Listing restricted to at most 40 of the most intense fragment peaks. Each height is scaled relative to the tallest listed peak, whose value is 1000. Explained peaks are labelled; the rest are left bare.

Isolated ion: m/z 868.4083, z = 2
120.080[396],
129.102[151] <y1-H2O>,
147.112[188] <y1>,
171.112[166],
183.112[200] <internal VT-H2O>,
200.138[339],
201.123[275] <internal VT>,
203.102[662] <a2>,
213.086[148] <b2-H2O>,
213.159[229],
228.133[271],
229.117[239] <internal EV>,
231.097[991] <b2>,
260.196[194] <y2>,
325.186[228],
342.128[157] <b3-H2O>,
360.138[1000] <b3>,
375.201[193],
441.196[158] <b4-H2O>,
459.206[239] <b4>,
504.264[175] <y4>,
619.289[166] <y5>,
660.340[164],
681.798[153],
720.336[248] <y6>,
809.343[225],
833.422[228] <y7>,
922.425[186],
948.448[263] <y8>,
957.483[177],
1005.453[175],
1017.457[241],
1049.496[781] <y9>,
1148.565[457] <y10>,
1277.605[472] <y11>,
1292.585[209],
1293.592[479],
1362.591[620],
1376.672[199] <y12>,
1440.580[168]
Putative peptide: TEEVEVTDLTDEDLK
Assignment confidence: secure
Modifications: none; Molecular formula: C72H118N16O33; Theoretical neutral mass: 1734.8047 Da; Error: -1.5 ppm; Bond coverage: 12 of 14; Source protein: Thymopoietin b (TMPO, A0A671VAU6); Position in protein: 89-103

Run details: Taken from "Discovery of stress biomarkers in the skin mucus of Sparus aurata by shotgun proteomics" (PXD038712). organism=Sparus aurata. Conditions of this sample: material: skin mucus; treatment: hypoxia. Peptides were produced with trypsin as the protease. Data acquired on Q Exactive.